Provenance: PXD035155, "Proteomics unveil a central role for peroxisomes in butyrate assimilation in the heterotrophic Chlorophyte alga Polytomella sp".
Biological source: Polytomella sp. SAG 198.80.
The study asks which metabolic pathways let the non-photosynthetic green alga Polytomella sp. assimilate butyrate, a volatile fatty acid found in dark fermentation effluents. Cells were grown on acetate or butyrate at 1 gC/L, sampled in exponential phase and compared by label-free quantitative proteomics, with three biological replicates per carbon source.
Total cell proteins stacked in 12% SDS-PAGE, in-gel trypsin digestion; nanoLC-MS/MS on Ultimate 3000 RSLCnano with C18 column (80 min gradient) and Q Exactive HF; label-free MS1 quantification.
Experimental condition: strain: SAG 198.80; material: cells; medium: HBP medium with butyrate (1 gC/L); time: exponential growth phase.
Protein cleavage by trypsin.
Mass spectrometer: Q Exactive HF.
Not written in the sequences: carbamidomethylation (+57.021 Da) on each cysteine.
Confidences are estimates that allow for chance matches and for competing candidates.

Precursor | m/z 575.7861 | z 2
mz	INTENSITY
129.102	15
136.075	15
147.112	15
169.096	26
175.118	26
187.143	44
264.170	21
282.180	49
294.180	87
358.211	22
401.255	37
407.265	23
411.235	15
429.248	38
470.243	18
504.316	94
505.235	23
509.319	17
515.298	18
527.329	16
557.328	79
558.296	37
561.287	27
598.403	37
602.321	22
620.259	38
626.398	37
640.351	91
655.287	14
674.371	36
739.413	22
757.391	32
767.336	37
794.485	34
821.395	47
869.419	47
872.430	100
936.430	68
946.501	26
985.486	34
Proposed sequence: TLDM[+15.9949]LDDLAK (prob. 99%)
Molecular formula: C48H83N11O19S
Calculated monoisotopic mass: 1149.5587 Da
Precursor error: -0.9 ppm
Explained intensity: 27%
Backbone bonds with an ion: 5 of 9
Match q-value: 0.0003
Protein match: Heat shock protein 90 (PPAR00522_LOCUS21961, A0A7S0YTP6)
Measured neutral mass: 1149.558 Da
Order taken from the database: T1-L2, D6-A9
Annotated peaks: 129.10 -> y(1)-H2O, 147.11 -> y(1), 187.14 -> a(2), 561.29 -> y(5), 674.37 -> y(6), 821.40 -> y(7), 869.42 -> b(8)-CH4SO, 872.43 -> y(8)-CH4SO, 936.43 -> y(8)